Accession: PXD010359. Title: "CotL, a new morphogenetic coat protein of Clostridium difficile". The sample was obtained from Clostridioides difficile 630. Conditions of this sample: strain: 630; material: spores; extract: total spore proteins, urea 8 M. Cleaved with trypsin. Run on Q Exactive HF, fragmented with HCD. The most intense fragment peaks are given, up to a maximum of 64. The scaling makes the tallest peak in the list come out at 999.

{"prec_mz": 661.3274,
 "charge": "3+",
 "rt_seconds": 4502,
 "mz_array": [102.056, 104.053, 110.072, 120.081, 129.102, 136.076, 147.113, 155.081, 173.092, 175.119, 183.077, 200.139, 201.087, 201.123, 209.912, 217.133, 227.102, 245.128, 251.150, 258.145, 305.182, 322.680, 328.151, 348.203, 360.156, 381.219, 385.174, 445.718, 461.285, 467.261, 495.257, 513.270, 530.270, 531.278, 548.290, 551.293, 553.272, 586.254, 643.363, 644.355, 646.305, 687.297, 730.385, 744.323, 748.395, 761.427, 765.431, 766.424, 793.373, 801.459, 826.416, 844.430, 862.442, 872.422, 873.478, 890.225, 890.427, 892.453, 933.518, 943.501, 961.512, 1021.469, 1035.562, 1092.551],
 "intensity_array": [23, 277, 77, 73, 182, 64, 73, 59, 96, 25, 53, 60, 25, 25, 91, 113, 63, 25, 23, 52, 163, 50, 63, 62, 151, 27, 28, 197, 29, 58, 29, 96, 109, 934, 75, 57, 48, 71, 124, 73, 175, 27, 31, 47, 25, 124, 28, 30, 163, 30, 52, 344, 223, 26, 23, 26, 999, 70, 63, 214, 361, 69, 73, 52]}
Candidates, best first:
1. EAPIHISNVMPFDPETGK	0.99
PTMs: none; Chemical formula: C88H136N22O28S; Calculated mass: 1980.9615 Da; Precursor mass error: -0.6 ppm; Share of listed intensity explained: 82%; Bonds covered: 10 of 17; Taxon: Clostridioides difficile; Order not fixed by the main ion series: E1-A2, P3-S7, P14-E15, T16-G17
Peaks accounted for:
102.056,a1
104.053,M immonium
110.072,H immonium
120.081,F immonium
129.102,y1-18
147.113,y1
173.092,a2
183.077,b2-18
201.087,b2
201.123,int(IS)
217.133,int(PF-28)
227.102,int(PE)
245.128,int(PF)
251.150,int(IH)
305.182,y3
328.151,int(PET)
348.203,int(PIH)
360.156,int(PFD)
385.174,int(PETG)
445.718,y8^2
461.285,int(PIHI)
513.270,y5-18
530.270,b5-18
531.278,y5
586.254,int(PFDPE)
643.363,b6-18
646.305,y6
687.297,int(PFDPET)
730.385,b7-18
748.395,b7
793.373,y7
844.430,b8-18
862.442,b8
872.422,y8-18
890.427,y8
933.518,a9
943.501,b9-18
961.512,b9
1021.469,y9
1092.551,b10